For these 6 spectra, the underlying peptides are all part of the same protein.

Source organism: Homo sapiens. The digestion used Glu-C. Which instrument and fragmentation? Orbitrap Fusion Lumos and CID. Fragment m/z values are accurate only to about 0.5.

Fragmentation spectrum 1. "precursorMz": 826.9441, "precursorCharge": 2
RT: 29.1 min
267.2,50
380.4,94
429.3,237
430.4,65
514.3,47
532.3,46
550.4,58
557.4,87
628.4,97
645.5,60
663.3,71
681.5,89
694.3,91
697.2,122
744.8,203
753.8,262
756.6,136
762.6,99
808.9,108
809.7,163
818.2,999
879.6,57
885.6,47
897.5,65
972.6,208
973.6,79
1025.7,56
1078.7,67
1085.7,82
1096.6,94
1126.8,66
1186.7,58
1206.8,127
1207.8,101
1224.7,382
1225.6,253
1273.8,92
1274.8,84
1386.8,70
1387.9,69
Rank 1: EHLSTLSEKAKPALE
Match probability: 99%
Also possible: none close
Ion assignments:
* 818.2 = parent-H2O²⁺
* 1224.7 = b11
* 753.8 = b14²⁺ or y14-H2O²⁺
* 1225.6 = b11 isotope
* 429.3 = y4
* 972.6 = y9
* 756.6 = y7
* 1206.8 = b11-H2O
* 697.2 = b13²⁺
* 1207.8 = b11-H2O isotope
* 762.6 = y14²⁺
* 628.4 = y6
* 380.4 = b3
* 1096.6 = b10
* 1273.8 = y12
* 694.3 = y13²⁺
* 681.5 = b6
* 557.4 = y5
* 1274.8 = y12 isotope
* 1085.7 = y10
* 973.6 = y9 isotope
* 663.3 = b6-H2O
* 1386.8 = y13
* 1387.9 = y13 isotope
* 1078.7 = b10-H2O
* 897.5 = b8
* 430.4 = y4 isotope
* 550.4 = b5-H2O
* 1186.7 = y11
* 879.6 = b8-H2O
* 1025.7 = b9
* 267.2 = b2
* 885.6 = y8

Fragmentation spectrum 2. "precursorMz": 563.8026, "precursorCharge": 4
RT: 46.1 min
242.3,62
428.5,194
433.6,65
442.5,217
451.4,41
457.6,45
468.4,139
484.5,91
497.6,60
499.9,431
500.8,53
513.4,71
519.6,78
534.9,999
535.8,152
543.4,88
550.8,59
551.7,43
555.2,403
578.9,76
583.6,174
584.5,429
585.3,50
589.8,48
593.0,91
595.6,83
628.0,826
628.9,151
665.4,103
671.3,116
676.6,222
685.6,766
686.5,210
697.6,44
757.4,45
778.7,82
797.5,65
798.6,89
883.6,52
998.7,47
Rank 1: LKLLDNWDSVTSTFSKLRE
Match probability: 99%
Also possible: none close
Ion assignments:
* 534.9 = y9²⁺
* 628.0 = y11²⁺
* 685.6 = y12²⁺
* 499.9 = b8²⁺
* 584.5 = y10²⁺
* 676.6 = y12-H2O²⁺
* 442.5 = b7²⁺
* 583.6 = b5
* 468.4 = b4
* 671.3 = y17³⁺
* 593.0 = b10²⁺
* 484.5 = y8²⁺
* 543.4 = b9²⁺
* 595.6 = y15³⁺
* 778.7 = y13²⁺
* 242.3 = b2
* 883.6 = b7
* 998.7 = b8
* 457.6 = y12³⁺
* 697.6 = b6

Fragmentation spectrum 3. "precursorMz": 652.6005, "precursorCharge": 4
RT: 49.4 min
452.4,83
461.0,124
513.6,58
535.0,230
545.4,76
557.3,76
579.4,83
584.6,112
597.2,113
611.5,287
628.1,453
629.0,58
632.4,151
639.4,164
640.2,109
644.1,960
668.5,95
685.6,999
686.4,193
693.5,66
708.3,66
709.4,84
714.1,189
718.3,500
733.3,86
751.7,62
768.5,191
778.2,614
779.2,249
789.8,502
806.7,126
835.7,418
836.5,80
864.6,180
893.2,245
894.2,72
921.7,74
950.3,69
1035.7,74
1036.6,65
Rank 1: QLNLKLLDNWDSVTSTFSKLRE
Match probability: 99%
Also possible: none close
Ion assignments:
* 685.6 = y12²⁺
* 778.2 = y13²⁺
* 628.1 = y11²⁺
* 835.7 = y14²⁺
* 893.2 = y15²⁺
* 535.0 = y9²⁺
* 864.6 = b15²⁺
* 632.4 = y5
* 597.2 = b5
* 668.5 = b11-H2O²⁺
* 545.4 = y4
* 557.3 = y14³⁺
* 950.3 = y8-NH3

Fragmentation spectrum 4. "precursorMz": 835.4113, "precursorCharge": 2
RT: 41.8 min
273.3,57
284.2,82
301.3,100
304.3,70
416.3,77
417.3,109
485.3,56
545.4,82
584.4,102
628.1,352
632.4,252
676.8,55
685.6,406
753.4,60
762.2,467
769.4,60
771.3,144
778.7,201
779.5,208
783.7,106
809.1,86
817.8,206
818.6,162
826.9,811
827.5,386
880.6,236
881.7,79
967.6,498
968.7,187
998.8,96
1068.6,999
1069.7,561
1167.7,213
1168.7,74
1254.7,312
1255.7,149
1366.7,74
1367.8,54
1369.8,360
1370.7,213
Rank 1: NWDSVTSTFSKLRE
Match probability: 99%
Also possible: none close
Ion assignments:
* 1068.6 = y9
* 826.9 = parent-H2O²⁺
* 1069.7 = y9 isotope
* 967.6 = y8
* 762.2 = b13²⁺
* 685.6 = y12²⁺
* 1369.8 = y12
* 628.1 = y11²⁺
* 1254.7 = y11
* 632.4 = y5
* 880.6 = y7
* 1167.7 = y10
* 1370.7 = y12 isotope
* 779.5 = y6
* 778.7 = y13²⁺
* 968.7 = y8 isotope
* 1255.7 = y11 isotope
* 417.3 = y3
* 584.4 = b5-H2O
* 301.3 = b2
* 545.4 = y4
* 284.2 = b2-NH3
* 881.7 = y7 isotope
* 416.3 = b3
* 1366.7 = b12
* 1168.7 = y10 isotope
* 304.3 = y2
* 769.4 = y13-H2O²⁺
* 273.3 = a2
* 485.3 = b4-H2O
* 1367.8 = b12 isotope

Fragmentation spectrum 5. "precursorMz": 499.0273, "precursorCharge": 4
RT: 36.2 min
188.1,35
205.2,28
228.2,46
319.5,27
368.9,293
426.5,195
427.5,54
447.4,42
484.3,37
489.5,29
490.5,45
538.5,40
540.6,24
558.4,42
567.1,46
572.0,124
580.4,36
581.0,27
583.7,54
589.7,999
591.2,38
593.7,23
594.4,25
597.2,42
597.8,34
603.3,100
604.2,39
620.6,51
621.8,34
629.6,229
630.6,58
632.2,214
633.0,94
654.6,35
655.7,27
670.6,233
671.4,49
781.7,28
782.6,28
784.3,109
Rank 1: VKAKVQPYLDDFQKKW
Match probability: 99%
Also possible: none close
Ion assignments:
* 589.7 = y4 or y14³⁺
* 368.9 = y5²⁺
* 670.6 = y10²⁺
* 629.6 = b11²⁺
* 632.2 = y15³⁺
* 426.5 = y6²⁺
* 572.0 = b10²⁺
* 784.3 = y12²⁺
* 228.2 = b2
* 654.6 = b6
* 205.2 = y1
* 540.6 = y8²⁺

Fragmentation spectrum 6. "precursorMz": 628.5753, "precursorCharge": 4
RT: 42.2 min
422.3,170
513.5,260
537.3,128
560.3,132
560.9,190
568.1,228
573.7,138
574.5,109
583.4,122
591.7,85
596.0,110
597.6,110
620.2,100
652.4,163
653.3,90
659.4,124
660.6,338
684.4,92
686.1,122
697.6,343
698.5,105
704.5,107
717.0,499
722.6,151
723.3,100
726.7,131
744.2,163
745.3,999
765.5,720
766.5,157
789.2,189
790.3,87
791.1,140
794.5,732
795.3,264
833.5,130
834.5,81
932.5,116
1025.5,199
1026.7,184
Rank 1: MSKDLEEVKAKVQPYLDDFQK
Match probability: 99%
Also possible: none close
Ion assignments:
* 794.5 = y20³⁺
* 765.5 = y6
* 697.6 = b18³⁺
* 513.5 = y8²⁺
* 1025.5 = y8
* 422.3 = y3
* 652.4 = y5
* 744.2 = b13²⁺
* 766.5 = y6 isotope
* 726.7 = y12²⁺
* 833.5 = b7
* 537.3 = y4
* 932.5 = b8
* 704.5 = b6
* 653.3 = y5 isotope
* 834.5 = b7 isotope

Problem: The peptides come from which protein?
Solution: Apolipoprotein A-I (APOA1, P02647).

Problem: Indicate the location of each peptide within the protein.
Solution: QLNLKLLDNWDSVTSTFSKLRE (65-86), LKLLDNWDSVTSTFSKLRE (68-86), NWDSVTSTFSKLRE (73-86), MSKDLEEVKAKVQPYLDDFQK (110-130), VKAKVQPYLDDFQKKW (117-132), EHLSTLSEKAKPALE (222-236).

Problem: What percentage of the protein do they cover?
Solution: Of the 267 residues in the protein, the peptides cover 60, or 22%.